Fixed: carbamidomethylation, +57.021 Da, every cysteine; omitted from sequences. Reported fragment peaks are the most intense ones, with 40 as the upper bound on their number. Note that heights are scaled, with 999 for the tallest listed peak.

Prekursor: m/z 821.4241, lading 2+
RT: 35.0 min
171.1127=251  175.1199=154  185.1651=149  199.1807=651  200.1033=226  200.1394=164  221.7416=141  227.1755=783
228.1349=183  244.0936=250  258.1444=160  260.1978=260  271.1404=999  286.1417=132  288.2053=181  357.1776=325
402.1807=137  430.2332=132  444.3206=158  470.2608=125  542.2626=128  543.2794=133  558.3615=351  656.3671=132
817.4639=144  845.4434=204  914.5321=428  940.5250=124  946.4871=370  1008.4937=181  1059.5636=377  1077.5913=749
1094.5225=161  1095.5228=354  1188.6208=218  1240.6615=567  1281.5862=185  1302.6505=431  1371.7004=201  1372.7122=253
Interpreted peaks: {"260.1978": "y2 +LK", "444.3206": "y4 +AI", "558.3615": "y5 +N", "914.5321": "y8 +DQI", "1077.5913": "y9 +Y", "1240.6615": "y10 +Y", "1371.7004": "y11 +M", "271.1404": "b3 +AAQ", "402.1807": "b4 +M", "357.1776": "int(DQI)", "1372.7122": "y11 M+1"}
Potential peptides:
  AAQMYYDQINAILK | confident
Modified residues: none | Error: +6.3 ppm | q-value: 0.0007 | Observed mass: 1640.834 Da

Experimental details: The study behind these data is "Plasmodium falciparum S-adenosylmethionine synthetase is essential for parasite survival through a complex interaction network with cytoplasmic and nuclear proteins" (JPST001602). Sample conditions: organism: Plasmodium falciparum; strain: NF54; extract: streptavidin pull-down of biotinylated proteins; method: nanoLC-MS/MS Orbitrap Exploris 480 DDA positive mode. Digested with trypsin. For these spectra the fragmentation method was HCD.